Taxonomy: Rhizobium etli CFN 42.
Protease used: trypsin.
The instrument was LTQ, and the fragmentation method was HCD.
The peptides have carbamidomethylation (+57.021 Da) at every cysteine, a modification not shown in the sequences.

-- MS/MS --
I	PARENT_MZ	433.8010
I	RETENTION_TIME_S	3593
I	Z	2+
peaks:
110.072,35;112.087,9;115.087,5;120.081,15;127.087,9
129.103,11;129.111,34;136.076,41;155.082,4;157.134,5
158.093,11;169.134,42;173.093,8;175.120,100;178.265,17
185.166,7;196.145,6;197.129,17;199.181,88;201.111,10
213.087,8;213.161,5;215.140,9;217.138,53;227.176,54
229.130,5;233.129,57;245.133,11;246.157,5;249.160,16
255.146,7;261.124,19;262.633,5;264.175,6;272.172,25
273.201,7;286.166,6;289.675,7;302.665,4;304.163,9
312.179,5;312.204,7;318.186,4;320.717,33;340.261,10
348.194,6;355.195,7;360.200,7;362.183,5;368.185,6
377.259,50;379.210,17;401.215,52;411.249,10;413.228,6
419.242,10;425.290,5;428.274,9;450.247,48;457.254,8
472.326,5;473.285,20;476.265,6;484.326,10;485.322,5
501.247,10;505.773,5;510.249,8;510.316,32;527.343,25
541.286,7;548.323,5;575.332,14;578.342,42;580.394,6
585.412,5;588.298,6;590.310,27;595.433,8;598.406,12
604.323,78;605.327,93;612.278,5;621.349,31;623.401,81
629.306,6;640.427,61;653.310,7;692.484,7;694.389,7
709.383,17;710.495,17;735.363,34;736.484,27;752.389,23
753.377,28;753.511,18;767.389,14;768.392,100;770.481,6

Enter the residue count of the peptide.
7 amino acid residues.

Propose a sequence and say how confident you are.
LLLVRPR, 99%

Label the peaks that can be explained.
112.087: imm. R-NH3, 158.093: y(1)-NH3, 175.120: y(1), 199.181: a(2), 227.176: b(2), 255.146: y(2)-NH3, 264.175: y(4)++, 272.172: y(2), 312.204: y(5)-NH3++, 320.717: y(5)++, 340.261: b(3), 377.259: y(6)++, 411.249: y(3)-NH3, 425.290: precursor-NH3++, 428.274: y(3), 510.316: y(4)-NH3, 527.343: y(4), 595.433: b(5), 623.401: y(5)-NH3, 640.427: y(5), 692.484: b(6), 736.484: y(6)-NH3, 753.511: y(6)

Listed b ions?
b2, b3, b5 and b6.